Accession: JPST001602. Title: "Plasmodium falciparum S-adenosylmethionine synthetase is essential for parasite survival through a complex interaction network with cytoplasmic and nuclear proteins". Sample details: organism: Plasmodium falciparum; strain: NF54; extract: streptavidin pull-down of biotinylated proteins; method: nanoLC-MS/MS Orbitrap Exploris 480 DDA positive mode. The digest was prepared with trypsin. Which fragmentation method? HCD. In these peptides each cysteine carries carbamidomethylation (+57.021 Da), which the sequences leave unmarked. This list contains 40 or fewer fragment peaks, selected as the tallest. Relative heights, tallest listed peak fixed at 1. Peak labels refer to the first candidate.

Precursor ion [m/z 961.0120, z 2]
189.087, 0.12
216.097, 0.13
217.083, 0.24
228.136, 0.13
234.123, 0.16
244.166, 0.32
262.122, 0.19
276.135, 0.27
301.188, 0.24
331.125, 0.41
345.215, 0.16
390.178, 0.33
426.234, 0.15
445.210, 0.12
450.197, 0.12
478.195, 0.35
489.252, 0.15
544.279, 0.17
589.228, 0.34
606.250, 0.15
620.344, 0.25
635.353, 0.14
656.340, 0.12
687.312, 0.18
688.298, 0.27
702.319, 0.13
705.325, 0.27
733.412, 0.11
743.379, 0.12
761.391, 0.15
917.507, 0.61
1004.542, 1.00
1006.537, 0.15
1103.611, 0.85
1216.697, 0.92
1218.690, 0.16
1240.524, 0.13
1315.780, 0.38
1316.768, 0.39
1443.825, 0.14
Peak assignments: y2 +PK = 244.17, y3 +T = 345.22, y5 +QF = 620.34, y8 +PSL = 917.51, y9 +S = 1004.54, y10 +V = 1103.61, y11 +I = 1216.70, y12 +V = 1315.78, y13 +Q = 1443.83, b2 +SE = 217.08, b3 +N = 331.13, b4 +F = 478.20, b5 +Q = 606.25, b6 +V = 705.33, b5-NH3 = 589.23, b6-H2O = 687.31, b6-NH3 = 688.30, a2 = 189.09, a4 = 450.20, int. QV = 228.14, int. NF-CO = 234.12, int. NF = 262.12, int. FQ = 276.14, int. NFQ = 390.18, int. PSLQ = 426.23
Plausible peptides:
* SENFQVIVSPSLQFTPK | 0.99
Modified residues: none | Error: +5.3 ppm | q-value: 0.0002